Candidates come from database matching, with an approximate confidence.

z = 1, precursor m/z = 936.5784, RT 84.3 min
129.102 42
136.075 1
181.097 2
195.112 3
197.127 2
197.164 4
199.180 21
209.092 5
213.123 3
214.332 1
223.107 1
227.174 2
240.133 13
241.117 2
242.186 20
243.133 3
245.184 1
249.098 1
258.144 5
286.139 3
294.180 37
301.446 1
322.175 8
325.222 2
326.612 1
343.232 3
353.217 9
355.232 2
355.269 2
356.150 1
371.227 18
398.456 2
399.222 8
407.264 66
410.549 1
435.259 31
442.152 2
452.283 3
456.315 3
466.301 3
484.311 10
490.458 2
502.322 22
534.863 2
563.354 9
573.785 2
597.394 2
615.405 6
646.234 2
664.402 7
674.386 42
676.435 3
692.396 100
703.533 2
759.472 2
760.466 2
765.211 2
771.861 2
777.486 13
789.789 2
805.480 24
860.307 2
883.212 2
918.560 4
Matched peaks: {"y(2)": 245.184, "y(4)": 502.322, "y(5)": 615.405, "b(2)": 209.092, "b(3)": 322.175, "b(4)": 435.259, "b(5)": 563.354, "b(6)": 692.396, "b(7)": 805.480, "y(2)-H2O": 227.174, "y(4)-H2O": 484.311, "y(5)-H2O": 597.394, "b(6)-H2O": 674.386, "a(2)": 181.097, "a(3)": 294.180, "a(4)": 407.264, "a(6)": 664.402, "a(7)": 777.486, "precursor-H2O": 918.560, "internal KE-H2O": 240.133, "internal IK": 242.186, "internal EI": 243.133, "internal KE": 258.144, "internal IKE-H2O": 353.217, "internal IIK": 355.269, "internal IKE": 371.227}
Proposed sequence: [Gln->pyro-Glu]-QPIIKEIL, almost certain, 99%
Precursor error: +2.1 ppm
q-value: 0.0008
Order not shown by the fragments: Q1-P2

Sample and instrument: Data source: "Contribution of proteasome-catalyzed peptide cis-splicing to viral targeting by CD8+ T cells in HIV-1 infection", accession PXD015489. Sample origin: Homo sapiens. Digestion enzyme: none used. Measurements were performed with Orbitrap Fusion Lumos as the instrument.